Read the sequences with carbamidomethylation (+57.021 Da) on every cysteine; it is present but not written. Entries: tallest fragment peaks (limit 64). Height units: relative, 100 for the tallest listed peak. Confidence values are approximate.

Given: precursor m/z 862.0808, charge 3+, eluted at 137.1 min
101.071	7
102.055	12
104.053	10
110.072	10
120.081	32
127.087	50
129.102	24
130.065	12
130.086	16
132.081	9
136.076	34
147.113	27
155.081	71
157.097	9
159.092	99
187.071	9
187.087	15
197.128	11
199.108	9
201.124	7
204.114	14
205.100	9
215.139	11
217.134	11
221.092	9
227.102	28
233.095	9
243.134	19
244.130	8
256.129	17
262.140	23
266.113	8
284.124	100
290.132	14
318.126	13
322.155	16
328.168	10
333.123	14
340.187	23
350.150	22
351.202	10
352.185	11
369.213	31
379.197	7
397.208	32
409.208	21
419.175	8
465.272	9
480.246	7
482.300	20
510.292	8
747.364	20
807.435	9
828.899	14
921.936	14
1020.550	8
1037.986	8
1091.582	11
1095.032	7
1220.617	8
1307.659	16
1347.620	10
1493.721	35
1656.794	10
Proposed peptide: GPELLTM(+15.99)WFGESEANVREIFDK
Confidence in the match: leaning, 75%
Other possibilities: GPELLTMW(+15.99)FGESEANVREIFDK - doubtful, 20%
The doubt is over which residue is modified.
Species: Homo sapiens; Observed mass: 2583.221 Da
Ion assignments (best match):
101.071	7 "none"
102.055	12 "imm. E"
104.053	10 "imm. M"
110.072	10 "none"
120.081	32 "imm. F"
127.087	50 "a2"
129.102	24 "y1-H2O"
130.065	12 "none"
130.086	16 "y1-NH3"
132.081	9 "none"
136.076	34 "none"
147.113	27 "y1"
155.081	71 "b2"
157.097	9 "none"
159.092	99 "imm. W"
187.071	9 "internal-GE"
187.087	15 "none"
197.128	11 "internal-LT-H2O"
199.108	9 "internal-PE-CO"
201.124	7 "none"
204.114	14 "none"
205.100	9 "none"
215.139	11 "internal-LT"
217.134	11 "none"
221.092	9 "none"
227.102	28 "internal-PE"
233.095	9 "none"
243.134	19 "internal-EL"
244.130	8 "y2-H2O"
256.129	17 "a3"
262.140	23 "y2"
266.113	8 "b3-H2O"
284.124	100 "b3"
290.132	14 "none"
318.126	13 "none"
322.155	16 "none"
328.168	10 "none"
333.123	14 "none"
340.187	23 "internal-PEL"
350.150	22 "none"
351.202	10 "none"
352.185	11 "none"
369.213	31 "a4"
379.197	7 "b4-H2O"
397.208	32 "b4"
409.208	21 "y3"
419.175	8 "none"
465.272	9 "none"
480.246	7 "none"
482.300	20 "a5"
510.292	8 "b5"
747.364	20 "y13++"
807.435	9 "y6"
828.899	14 "none"
921.936	14 "none"
1020.550	8 "y8"
1037.986	8 "y17++"
1091.582	11 "y9"
1095.032	7 "none"
1220.617	8 "y10"
1307.659	16 "y11"
1347.620	10 "none"
1493.721	35 "y13"
1656.794	10 "none"

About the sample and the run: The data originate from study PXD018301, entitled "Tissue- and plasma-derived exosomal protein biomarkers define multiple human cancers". Organisms in this study: Homo sapiens and Mus musculus. The study profiles the proteome of exosomes and exomeres from cancer cell lines, tissue explants, plasma and other bodily fluids to find pan-exosome markers and cancer-specific exosomal protein biomarkers. Sample details: strain: Pan02 (pancreatic cancer cell line); material: exosomes from cell culture supernatant; extract: sequential ultracentrifugation, tryptic digest. Digestion enzyme: trypsin. Fragmentation method: HCD.